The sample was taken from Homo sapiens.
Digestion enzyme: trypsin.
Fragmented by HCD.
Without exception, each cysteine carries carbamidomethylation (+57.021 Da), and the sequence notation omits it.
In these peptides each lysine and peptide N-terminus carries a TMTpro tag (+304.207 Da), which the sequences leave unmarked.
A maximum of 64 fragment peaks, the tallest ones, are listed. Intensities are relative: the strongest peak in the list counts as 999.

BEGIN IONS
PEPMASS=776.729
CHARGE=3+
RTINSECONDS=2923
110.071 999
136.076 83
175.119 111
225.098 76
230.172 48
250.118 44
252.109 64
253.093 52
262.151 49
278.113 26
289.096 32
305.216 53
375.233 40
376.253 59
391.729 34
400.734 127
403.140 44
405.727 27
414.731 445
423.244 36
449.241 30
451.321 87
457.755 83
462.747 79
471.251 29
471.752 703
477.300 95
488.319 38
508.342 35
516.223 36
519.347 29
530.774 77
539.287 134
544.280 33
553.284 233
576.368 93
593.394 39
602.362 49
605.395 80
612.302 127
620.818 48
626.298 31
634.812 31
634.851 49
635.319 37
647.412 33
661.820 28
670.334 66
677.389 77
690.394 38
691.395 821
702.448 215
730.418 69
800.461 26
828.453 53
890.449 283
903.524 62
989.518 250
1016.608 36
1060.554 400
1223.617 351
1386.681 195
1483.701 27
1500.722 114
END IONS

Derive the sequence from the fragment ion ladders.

The 3+ precursor at m/z 776.729 corresponds to a neutral mass of 2327.165 Da.

The y ladder begins at 19.018 (water plus a proton) and is read from the C-terminus:
y1 175.119: +156.101 = R
y2 262.151: +87.032 = S
y3 375.233: +113.082 = L/I
y4 488.319: +113.086 = L/I
y5 602.362: +114.043 = N
y6 730.418: +128.056 = Q
y7 890.449: +160.031 = C(+57.02)
y8 989.518: +99.069 = V
y9 1060.554: +71.036 = A
y10 1223.617: +163.063 = Y
y11 1386.681: +163.064 = Y
y12 1500.722: +114.041 = N
Subtracting the last y ion from MH+: 827.45 = a gap (residues unknown)

From the N-terminus, the b series, with one proton (1.007) as its origin:
b1 376.253: +375.246 = A with the terminal +304.21
b2 477.300: +101.047 = T
b3 576.368: +99.068 = V
b4 691.395: +115.027 = D
b5 828.453: +137.058 = H

The matched peptide reads ATVDHNYYAVCQNLLSR and has a calculated mass of 2327.165 Da. Telling L from I takes more than these masses.

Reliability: high, 99%
Interpreted peaks: 175.12 [y1]; 262.15 [y2]; 375.23 [y3]; 488.32 [y4]; 602.36 [y5]; 730.42 [y6]; 890.45 [y7]; 989.52 [y8]; 1060.55 [y9]; 530.77 [y9++]; 1223.62 [y10]; 1386.68 [y11]; 1500.72 [y12]; 376.25 [b1]; 477.30 [b2]; 576.37 [b3]; 691.40 [b4]; 828.45 [b5]; 414.73 [b5++]; 471.75 [b6++]; 553.28 [b7++]; 634.81 [b8++]; 670.33 [b9++]; 1483.70 [y12-NH3]; 405.73 [b5-H2O++]; 462.75 [b6-H2O++]; 544.28 [b7-H2O++]; 626.30 [b8-NH3++]; 661.82 [b9-NH3++]; 800.46 [a5]; 225.10 [int(DH-CO)]; 250.12 [int(NY-CO)]; 252.11 [int(HN)]; 253.09 [int(DH)]; 278.11 [int(NY)]; 289.10 [int(CQ)]; 403.14 [int(CQN)]; 516.22 [int(CQNL)]; 110.07 [immonium H]; 136.08 [immonium Y]; 305.22 [tag ion]; 635.32 [b8++ M+1]